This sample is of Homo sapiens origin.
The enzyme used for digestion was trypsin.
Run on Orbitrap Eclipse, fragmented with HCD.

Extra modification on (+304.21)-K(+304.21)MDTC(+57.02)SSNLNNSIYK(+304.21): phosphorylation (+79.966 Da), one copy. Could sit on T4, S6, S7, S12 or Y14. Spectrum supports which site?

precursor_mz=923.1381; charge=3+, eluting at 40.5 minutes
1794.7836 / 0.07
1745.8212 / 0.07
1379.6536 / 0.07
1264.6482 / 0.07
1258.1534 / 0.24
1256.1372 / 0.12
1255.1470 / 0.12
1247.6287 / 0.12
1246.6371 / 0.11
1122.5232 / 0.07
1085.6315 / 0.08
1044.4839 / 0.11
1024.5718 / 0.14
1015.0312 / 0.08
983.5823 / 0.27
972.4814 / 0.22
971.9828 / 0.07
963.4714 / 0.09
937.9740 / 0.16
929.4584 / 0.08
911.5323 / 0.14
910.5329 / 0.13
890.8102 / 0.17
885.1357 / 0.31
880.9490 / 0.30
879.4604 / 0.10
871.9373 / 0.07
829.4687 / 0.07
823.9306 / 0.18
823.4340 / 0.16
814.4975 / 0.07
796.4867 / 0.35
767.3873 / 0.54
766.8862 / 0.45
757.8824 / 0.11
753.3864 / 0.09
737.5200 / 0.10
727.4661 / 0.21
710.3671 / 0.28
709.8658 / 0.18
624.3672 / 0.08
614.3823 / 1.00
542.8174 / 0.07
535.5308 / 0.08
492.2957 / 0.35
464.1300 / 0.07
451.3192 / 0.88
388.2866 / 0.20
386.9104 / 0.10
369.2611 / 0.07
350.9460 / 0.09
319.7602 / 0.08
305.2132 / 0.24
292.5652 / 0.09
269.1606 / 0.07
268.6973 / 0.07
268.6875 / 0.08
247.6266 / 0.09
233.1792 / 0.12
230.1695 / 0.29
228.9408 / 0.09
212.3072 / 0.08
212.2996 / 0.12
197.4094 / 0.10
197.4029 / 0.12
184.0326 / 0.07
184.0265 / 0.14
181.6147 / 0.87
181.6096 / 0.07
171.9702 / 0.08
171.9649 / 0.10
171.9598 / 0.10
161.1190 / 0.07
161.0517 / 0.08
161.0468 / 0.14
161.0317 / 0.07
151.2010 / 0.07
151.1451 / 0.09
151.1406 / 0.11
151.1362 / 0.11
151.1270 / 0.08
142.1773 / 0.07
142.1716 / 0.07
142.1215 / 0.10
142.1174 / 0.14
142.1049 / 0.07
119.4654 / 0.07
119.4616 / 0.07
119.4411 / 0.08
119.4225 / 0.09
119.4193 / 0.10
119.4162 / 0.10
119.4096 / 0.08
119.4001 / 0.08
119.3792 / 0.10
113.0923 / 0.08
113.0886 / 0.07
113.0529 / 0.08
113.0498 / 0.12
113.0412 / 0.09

On the basis of y2 at 614.3823 and y3 at 727.4661, the site that fits is S12, not Y14. Placement on S12 fits b8++ at 766.8862 and b9++ at 823.4340; placement on S7 does not. The modification must be on S12, not on S6, to fit b7++ at 709.8658, b8++ at 766.8862 and b9++ at 823.4340. With the modification at S12, the peptide reads (+304.21)-K(+304.21)MDTC(+57.02)SSNLNNS(+79.97)IYK(+304.21).

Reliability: firm
Interpreted peaks:
  305.2132 tag ion
  369.2611 b1++
  451.3192 y1
  492.2957 b3++
  542.8174 b4++
  614.3823 y2
  709.8658 b7++
  710.3671 b7++ isotope
  727.4661 y3
  737.5200 b1
  757.8824 b8-H2O++
  766.8862 b8++
  767.3873 b8++ isotope
  796.4867 y4-H3PO4
  823.4340 b9++
  823.9306 b9++ isotope
  871.9373 b10-NH3++
  910.5329 y5-H3PO4
  911.5323 y5-H3PO4 isotope
  971.9828 b12-H3PO4++
  983.5823 b3
  1024.5718 y6-H3PO4